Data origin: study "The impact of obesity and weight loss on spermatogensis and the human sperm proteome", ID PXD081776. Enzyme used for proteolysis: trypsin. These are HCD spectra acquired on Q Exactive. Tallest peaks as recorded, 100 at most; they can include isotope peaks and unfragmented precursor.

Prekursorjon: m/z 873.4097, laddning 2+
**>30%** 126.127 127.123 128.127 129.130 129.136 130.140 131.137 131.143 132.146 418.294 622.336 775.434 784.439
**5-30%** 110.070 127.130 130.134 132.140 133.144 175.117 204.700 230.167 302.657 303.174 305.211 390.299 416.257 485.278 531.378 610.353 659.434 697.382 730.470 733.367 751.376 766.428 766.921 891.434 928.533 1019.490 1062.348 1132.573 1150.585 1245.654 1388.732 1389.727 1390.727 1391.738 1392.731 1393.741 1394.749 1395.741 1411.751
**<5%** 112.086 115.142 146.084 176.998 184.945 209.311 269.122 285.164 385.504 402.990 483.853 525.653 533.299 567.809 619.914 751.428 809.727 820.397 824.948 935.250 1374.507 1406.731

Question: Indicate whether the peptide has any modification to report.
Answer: Yes. On the peptide: a TMTpro tag on the N-terminus, phosphorylation on S5 and phosphorylation on S8.

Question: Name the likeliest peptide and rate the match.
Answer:
- [+304.2071]-LIQAS[+79.9663]EHS[+79.9663]LQR (prob. 99%)

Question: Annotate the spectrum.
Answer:
110.070  Imm-H
112.086  Imm-R-NH3
126.127  reporter ion
127.123  reporter ion
127.130  reporter ion
128.127  reporter ion
129.130  reporter ion
129.136  reporter ion
130.134  reporter ion
130.140  reporter ion
131.137  reporter ion
131.143  reporter ion
132.140  reporter ion
132.146  reporter ion
133.144  reporter ion
175.117  y1
285.164  y2-H2O
303.174  y2
305.211  tag ion
390.299  a1
416.257  y3
418.294  b1
485.278  y4-H3PO4
531.378  b2
533.299  b7-H3PO4 2+
622.336  y5-H3PO4
659.434  b3
730.470  b4
751.376  y6-H3PO4
928.533  b6-H3PO4

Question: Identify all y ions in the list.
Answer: y1, y2 and y3.

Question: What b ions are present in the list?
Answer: b1, b2, b3 and b4.